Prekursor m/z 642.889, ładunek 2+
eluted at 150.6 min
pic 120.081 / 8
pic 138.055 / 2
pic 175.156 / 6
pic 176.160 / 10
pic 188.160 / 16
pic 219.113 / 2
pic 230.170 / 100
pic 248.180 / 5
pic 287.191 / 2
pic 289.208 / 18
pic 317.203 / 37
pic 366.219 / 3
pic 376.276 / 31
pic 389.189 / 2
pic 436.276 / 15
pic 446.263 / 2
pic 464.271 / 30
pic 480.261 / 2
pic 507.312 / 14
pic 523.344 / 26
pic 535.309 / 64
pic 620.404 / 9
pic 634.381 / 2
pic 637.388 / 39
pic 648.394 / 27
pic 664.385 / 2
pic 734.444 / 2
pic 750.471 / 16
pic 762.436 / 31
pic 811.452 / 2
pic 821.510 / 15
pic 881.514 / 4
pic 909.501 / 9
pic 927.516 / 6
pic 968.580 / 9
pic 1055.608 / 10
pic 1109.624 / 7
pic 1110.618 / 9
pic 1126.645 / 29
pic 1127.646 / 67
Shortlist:
1) [TMT6plex]-SFAINFK[TMT6plex] 99%
Modified residues: a TMT 6/10/11-plex tag on the N-terminus and a TMT 6/10/11-plex tag on K7
Formula: C56[13C]8H99N11[15N]2O14
Calculated mass: 1283.7644 Da
Cleavages seen: 6 of 6
Protein match: Galectin-4 (LGALS4, P56470)
Location: 220-226
Neutral mass: 1283.763 Da
Residues the ladder does not order: none
Peak assignments: tag ion 230.170 | b3 535.309 | y3 637.388 | b1 317.203 | y1 376.276 | b5 762.436 | b2 464.271 | b4 648.394 | y2 523.344 | a1 289.208 | y4 750.471 | y5 821.510 | a2 436.276 | a3 507.312 | b6 909.501 | y6 968.580 | immonium F 120.081 | a6 881.514 | FA internal 219.113 | prec-17^2+ 634.381 | b2-18 446.263 | a5 734.444

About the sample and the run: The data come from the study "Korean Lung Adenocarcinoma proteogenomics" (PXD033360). Sample from Homo sapiens. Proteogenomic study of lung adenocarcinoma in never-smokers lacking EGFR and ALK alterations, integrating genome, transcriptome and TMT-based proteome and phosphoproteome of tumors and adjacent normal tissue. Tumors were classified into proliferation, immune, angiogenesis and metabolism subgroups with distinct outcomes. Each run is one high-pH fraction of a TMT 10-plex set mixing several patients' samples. Sample conditions: material: lung tissue; clinical group: never-smoker lung adenocarcinoma without EGFR or ALK alteration; extract: tryptic peptides, high-pH reversed-phase fraction, global proteome; fraction: 2. The peptides come from proteins digested with trypsin. Measured on Q Exactive (HCD).